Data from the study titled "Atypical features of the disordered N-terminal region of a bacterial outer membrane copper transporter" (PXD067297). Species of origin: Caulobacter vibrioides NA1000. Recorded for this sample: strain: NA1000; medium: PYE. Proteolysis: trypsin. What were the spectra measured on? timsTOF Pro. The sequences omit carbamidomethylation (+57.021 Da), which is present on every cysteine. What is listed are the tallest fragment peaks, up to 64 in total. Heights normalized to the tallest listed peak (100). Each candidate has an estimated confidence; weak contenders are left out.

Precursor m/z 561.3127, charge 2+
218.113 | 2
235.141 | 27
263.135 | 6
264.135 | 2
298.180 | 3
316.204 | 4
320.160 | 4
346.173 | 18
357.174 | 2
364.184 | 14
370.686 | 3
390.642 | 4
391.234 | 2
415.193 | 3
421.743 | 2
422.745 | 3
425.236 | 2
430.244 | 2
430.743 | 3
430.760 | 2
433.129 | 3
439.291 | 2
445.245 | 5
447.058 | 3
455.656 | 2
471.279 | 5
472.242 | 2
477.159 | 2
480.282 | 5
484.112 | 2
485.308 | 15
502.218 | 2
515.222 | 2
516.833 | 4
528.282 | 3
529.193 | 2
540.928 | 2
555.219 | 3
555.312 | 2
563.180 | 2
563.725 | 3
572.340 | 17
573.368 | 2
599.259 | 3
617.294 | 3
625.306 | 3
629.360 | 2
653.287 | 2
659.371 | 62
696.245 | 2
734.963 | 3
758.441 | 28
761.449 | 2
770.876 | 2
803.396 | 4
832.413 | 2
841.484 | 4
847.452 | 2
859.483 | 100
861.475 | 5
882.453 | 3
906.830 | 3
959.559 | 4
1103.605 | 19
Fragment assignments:
ion	m/z
y5	485.31
y6 +S	572.34
y7 +S	659.37
y8 +V	758.44
y9 +T	859.48
y9^2	430.24
b2 +YV	263.14
b3 +T	364.18
b8	847.45
y6-17	555.31
y9-18	841.48
b3-18	346.17
b4-18	445.25
a2	235.14
Sequences that fit: {"YVTVSSPIAGK": "99%"}
Modifications: none
Molecular formula: C51H84N12O16
Precursor error: -1.8 ppm
Share of listed intensity explained: 66%
Bonds covered: 6 of 10
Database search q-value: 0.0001
Protein match: Nickel-cobalt-cadmium resistance protein NccB (CCNA_02807, A0A0H3CAR8)
Residues: 221-231
Precursor neutral mass: 1120.611 Da